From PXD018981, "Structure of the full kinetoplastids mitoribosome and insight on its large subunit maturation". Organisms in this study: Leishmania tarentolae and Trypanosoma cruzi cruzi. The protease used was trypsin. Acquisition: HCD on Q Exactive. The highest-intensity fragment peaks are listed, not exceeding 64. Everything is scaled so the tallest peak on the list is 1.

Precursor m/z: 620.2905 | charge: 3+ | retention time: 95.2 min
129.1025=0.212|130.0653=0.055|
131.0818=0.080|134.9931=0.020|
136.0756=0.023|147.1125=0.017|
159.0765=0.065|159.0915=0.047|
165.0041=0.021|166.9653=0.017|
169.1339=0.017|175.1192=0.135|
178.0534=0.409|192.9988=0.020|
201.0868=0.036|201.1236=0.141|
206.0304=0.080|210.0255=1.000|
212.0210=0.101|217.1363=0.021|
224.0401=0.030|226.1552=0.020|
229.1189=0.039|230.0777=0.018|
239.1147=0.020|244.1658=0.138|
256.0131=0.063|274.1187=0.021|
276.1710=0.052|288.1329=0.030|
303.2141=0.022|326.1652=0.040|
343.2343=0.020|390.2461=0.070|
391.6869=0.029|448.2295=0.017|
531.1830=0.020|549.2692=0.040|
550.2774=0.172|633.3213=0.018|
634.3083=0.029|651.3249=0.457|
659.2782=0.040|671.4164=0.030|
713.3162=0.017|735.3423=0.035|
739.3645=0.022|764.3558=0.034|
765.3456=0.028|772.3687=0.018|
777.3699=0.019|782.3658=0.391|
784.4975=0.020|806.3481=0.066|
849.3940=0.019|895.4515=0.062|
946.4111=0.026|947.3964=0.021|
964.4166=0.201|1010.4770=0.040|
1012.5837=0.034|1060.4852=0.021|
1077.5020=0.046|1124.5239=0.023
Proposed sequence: GTFKDWNDLMTC(cam)SKR 99%
Modified residues: carbamidomethylation on C12
Elemental formula: C79H123N23O25S2
Calculated monoisotopic mass: 1857.8502 Da
Intensity explained: 48%
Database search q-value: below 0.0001
Protein match: Small ribosomal subunit protein mS41 (LtaPh_3306500, A0A640KQY2)
Residues: 75-89
Organism: Leishmania tarentolae
Annotation:
131.0818,a2
159.0765,b2
159.0915,Imm-W
175.1192,y1
201.1236,internal-DL-28
229.1189,internal-DL
230.0777,internal-ND
276.1710,internal-FK
288.1329,b3-18
303.2141,y2
326.1652,y5^2+
390.2461,y3
391.6869,y6^2+
448.2295,y7^2+
531.1830,internal-DWND
549.2692,b5
550.2774,y4
651.3249,y5
713.3162,y11^2+
735.3423,b6
764.3558,y6-18
765.3456,y6-17
777.3699,y12^2+
782.3658,y6
849.3940,b7
895.4515,y7
946.4111,b8-18
947.3964,b8-17
964.4166,b8
1010.4770,y8
1077.5020,b9
1124.5239,y9